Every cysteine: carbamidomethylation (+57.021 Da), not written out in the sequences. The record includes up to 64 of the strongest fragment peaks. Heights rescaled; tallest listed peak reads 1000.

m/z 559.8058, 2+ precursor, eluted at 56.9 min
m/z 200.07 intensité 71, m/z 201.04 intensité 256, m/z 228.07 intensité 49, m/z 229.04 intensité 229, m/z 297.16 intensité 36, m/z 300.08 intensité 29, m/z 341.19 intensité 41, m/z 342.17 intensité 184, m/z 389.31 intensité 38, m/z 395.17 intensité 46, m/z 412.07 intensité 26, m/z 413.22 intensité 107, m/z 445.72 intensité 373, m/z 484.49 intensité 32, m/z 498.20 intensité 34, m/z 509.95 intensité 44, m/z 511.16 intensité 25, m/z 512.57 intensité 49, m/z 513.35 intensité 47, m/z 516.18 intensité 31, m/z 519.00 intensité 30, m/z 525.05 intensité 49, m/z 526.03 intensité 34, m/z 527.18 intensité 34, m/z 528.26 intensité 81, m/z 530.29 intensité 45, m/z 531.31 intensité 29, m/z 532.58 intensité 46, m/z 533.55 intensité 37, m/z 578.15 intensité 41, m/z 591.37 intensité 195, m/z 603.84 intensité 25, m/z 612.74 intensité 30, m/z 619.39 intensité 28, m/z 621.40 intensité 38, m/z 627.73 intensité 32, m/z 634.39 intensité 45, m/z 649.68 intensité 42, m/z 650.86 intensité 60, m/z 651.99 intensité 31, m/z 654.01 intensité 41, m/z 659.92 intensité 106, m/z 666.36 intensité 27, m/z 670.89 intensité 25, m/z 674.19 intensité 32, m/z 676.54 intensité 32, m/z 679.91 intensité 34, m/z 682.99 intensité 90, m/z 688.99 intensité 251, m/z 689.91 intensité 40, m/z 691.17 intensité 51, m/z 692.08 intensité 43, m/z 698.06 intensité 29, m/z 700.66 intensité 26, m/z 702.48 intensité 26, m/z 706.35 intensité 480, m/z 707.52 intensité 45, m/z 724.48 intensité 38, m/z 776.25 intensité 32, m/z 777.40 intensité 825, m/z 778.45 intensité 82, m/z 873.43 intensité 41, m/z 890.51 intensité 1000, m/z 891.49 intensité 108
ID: N(+0.98)IIADPVTFK, probability 98%
Mods: deamidation on N1 | Chemical formula: C52H83N11O16 | Theoretical neutral mass: 1117.6019 Da | Explained intensity: 65% | Bonds covered: 5 of 9
Peak annotations:
m/z 200.07 intensité 71 unassigned, m/z 201.04 intensité 256 a2+, m/z 228.07 intensité 49 unassigned, m/z 229.04 intensité 229 b2+, m/z 297.16 intensité 36 unassigned, m/z 300.08 intensité 29 unassigned, m/z 341.19 intensité 41 unassigned, m/z 342.17 intensité 184 b3+, m/z 389.31 intensité 38 unassigned, m/z 395.17 intensité 46 unassigned, m/z 412.07 intensité 26 unassigned, m/z 413.22 intensité 107 b4+, m/z 445.72 intensité 373 y8++, m/z 484.49 intensité 32 unassigned, m/z 498.20 intensité 34 unassigned, m/z 509.95 intensité 44 unassigned, m/z 511.16 intensité 25 unassigned, m/z 512.57 intensité 49 unassigned, m/z 513.35 intensité 47 unassigned, m/z 516.18 intensité 31 unassigned, m/z 519.00 intensité 30 unassigned, m/z 525.05 intensité 49 unassigned, m/z 526.03 intensité 34 unassigned, m/z 527.18 intensité 34 unassigned, m/z 528.26 intensité 81 b5+, m/z 530.29 intensité 45 unassigned, m/z 531.31 intensité 29 unassigned, m/z 532.58 intensité 46 unassigned, m/z 533.55 intensité 37 unassigned, m/z 578.15 intensité 41 unassigned, m/z 591.37 intensité 195 y5+, m/z 603.84 intensité 25 unassigned, m/z 612.74 intensité 30 unassigned, m/z 619.39 intensité 28 unassigned, m/z 621.40 intensité 38 unassigned, m/z 627.73 intensité 32 unassigned, m/z 634.39 intensité 45 unassigned, m/z 649.68 intensité 42 unassigned, m/z 650.86 intensité 60 unassigned, m/z 651.99 intensité 31 unassigned, m/z 654.01 intensité 41 unassigned, m/z 659.92 intensité 106 unassigned, m/z 666.36 intensité 27 unassigned, m/z 670.89 intensité 25 unassigned, m/z 674.19 intensité 32 unassigned, m/z 676.54 intensité 32 unassigned, m/z 679.91 intensité 34 unassigned, m/z 682.99 intensité 90 unassigned, m/z 688.99 intensité 251 unassigned, m/z 689.91 intensité 40 unassigned, m/z 691.17 intensité 51 unassigned, m/z 692.08 intensité 43 unassigned, m/z 698.06 intensité 29 unassigned, m/z 700.66 intensité 26 unassigned, m/z 702.48 intensité 26 unassigned, m/z 706.35 intensité 480 y6+, m/z 707.52 intensité 45 y6+ isotope, m/z 724.48 intensité 38 b7+, m/z 776.25 intensité 32 unassigned, m/z 777.40 intensité 825 y7+, m/z 778.45 intensité 82 y7+ isotope, m/z 873.43 intensité 41 y8-NH3+, m/z 890.51 intensité 1000 y8+, m/z 891.49 intensité 108 y8+ isotope

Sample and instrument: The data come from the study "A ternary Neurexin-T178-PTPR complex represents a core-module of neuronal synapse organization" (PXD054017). The study covers Mus musculus and Rattus norvegicus. Sample details: material: brain membrane fraction; treatment: affinity purification with anti-NRX3; method: Orbitrap Elite, CID top10. Digestion was done with trypsin. The fragments were produced by CID. Fragment m/z values are accurate only to about 0.5.